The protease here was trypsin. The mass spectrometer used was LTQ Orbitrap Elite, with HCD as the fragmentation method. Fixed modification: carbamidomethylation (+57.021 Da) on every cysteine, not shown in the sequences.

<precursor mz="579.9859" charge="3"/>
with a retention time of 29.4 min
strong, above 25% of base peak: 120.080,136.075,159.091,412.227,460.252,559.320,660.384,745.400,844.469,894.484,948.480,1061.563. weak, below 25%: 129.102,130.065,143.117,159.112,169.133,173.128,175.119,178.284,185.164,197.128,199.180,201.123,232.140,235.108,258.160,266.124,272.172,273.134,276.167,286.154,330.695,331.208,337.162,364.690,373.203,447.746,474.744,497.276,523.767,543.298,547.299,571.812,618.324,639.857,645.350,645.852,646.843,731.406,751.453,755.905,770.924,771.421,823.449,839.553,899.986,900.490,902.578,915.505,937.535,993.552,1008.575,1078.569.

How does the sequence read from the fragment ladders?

Neutral precursor mass: 1736.936 Da, from m/z 579.9859 at charge 3+.

The y series is read from the C-terminus and starts from water plus a proton (19.018):
y1 175.119: +156.101 = R
y2 232.140: +57.021 = G
y3 331.208: +99.068 = V
y4 460.252: +129.044 = E
y5 559.320: +99.068 = V
y6 745.400: +186.080 = W
y7 844.469: +99.069 = V
y8 915.505: +71.036 = A
y9 1078.569: +163.064 = Y
Gap from the last y ion to MH+: 659.37 = an unassigned stretch

Take a proton (1.007) as the start and read the b series from the N-terminus:
b(n) 266.124: +265.117 = a gap consistent with H + Q
b(n) 337.162: +71.038 = A
b(n) 547.299: +210.137 = a gap consistent with L/I + P
b(n) 660.384: +113.085 = L/I
b(n) 823.449: +163.065 = Y
b(n) 894.484: +71.035 = A
b(n) 993.552: +99.068 = V

These singly charged ions give only part of the sequence: <gap 265.117>A<gap 210.137>LYAVWVEVGR. Each L may be isoleucine.

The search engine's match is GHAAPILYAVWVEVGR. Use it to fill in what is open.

GHA weighs 265.117, for the gap of 265.117.
PI weighs 210.137, for the gap of 210.137.
Calculated mass 1736.936 Da; observed 1736.936 Da.

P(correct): 99%
Assignments:
136.075,Imm-Y
159.091,Imm-W
175.119,y1+
232.140,y2+
235.108,internal YA
258.160,internal VW-CO
266.124,b3+
286.154,internal VW
330.695,b7++
331.208,y3+
337.162,b4+
364.690,y6-NH3++
373.203,y6++
412.227,b8++
447.746,b9++
460.252,y4+
497.276,b10++
547.299,b6+
559.320,y5+
639.857,b12++
660.384,b7+
745.400,y6+
823.449,b8+
844.469,y7+
894.484,b9+
915.505,y8+
993.552,b10+
1078.569,y9+